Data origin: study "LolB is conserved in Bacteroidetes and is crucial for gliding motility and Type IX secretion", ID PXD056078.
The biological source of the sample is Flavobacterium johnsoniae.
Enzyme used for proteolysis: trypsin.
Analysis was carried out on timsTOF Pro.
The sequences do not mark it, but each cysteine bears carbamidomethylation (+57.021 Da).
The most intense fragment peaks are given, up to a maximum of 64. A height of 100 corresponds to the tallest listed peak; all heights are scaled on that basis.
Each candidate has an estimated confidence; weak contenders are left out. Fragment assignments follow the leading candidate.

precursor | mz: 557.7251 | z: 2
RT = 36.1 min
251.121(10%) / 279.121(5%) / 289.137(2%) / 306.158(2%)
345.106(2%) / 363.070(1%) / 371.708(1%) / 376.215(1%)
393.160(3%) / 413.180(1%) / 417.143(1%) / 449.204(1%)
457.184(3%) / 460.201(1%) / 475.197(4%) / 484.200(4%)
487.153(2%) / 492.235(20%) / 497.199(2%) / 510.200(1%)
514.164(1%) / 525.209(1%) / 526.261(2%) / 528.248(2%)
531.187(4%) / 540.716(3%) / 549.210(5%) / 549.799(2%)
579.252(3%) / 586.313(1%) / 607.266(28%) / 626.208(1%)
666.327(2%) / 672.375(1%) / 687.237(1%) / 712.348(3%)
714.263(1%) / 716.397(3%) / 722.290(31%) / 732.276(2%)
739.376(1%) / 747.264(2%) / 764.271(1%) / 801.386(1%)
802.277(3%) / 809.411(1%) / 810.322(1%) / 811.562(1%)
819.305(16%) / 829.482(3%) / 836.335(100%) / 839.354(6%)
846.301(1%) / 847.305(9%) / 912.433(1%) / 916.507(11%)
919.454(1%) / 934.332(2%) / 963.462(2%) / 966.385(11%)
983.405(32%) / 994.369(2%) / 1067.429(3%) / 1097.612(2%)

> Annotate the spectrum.
306.158 (y2) | 492.235 (y3) | 607.266 (y4) | 722.290 (y5) | 836.335 (y6) | 983.405 (y7) | 279.121 (b2) | 393.160 (b3) | 289.137 (y2-NH3) | 819.305 (y6-NH3) | 966.385 (y7-NH3) | 251.121 (a2) | 549.210 (p-NH3^2) | 345.106 (internal NDD) | 417.143 (internal DDW) | 531.187 (internal NDDW)

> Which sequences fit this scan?
#1 MFNDDWMR (99%)

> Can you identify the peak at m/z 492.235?
m/z 492.235, ion y3, the last 3 residues (WMR), charge 1+.

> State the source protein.
Cystathionine beta-synthase (SAMN05444388_11363, A0A1M5U9R4), residues 313 to 320 (not unique: other genes encoding it, 1).

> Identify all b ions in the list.
b2 and b3.

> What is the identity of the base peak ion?
The peak at m/z 836.335 is assigned to y6, which represents the last 6 residues (NDDWMR), charge 1+.